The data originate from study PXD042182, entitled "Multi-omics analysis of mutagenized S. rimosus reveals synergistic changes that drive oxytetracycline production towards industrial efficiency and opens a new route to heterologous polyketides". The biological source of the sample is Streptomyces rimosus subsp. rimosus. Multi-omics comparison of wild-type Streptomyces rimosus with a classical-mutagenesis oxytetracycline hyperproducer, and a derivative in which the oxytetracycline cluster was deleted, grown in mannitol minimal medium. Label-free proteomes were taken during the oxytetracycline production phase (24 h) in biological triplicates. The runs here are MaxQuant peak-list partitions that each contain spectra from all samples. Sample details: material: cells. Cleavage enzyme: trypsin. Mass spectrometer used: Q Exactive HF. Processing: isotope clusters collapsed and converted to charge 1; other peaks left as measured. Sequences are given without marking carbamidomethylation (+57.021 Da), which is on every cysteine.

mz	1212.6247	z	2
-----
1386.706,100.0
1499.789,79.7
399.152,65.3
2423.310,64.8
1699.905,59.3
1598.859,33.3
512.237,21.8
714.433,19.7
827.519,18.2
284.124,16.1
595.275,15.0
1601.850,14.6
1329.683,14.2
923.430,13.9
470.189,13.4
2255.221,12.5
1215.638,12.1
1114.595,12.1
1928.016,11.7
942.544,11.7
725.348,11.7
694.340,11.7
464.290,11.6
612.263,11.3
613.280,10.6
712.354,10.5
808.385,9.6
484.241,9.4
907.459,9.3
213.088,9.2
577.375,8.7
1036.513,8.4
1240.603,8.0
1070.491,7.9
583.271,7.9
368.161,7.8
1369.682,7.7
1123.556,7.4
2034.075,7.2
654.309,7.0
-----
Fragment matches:
m/z 464.290: y4+
m/z 577.375: y5+ +L
m/z 714.433: y6+ +H
m/z 827.519: y7+ +I
m/z 942.544: y8+ +D
m/z 1114.595: y10+ +GD
m/z 1215.638: y11+ +T
m/z 1329.683: y12+ +N
m/z 1386.706: y13+ +G
m/z 1499.789: y14+ +I
m/z 1598.859: y15+ +V
m/z 1699.905: y16+ +T
m/z 1928.016: y18+ +DI
m/z 612.263: b7+
m/z 725.348: b8+ +I
m/z 1369.682: y13-NH3+
m/z 808.385: b9-H2O+
m/z 907.459: b10-H2O+
m/z 213.088: internal PD
m/z 284.124: internal APD
m/z 399.152: internal PDAD
m/z 512.237: internal PDADI
m/z 613.280: internal PDADIT
Proposed peptide: AAAPDADITVIGNTGDDIHLFGLK (0.99)
PTMs: none; Chemical formula: C107H170N28O36; Explained intensity: 71%; Bond coverage: 14 of 23; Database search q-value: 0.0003; Measured neutral mass: 2423.235 Da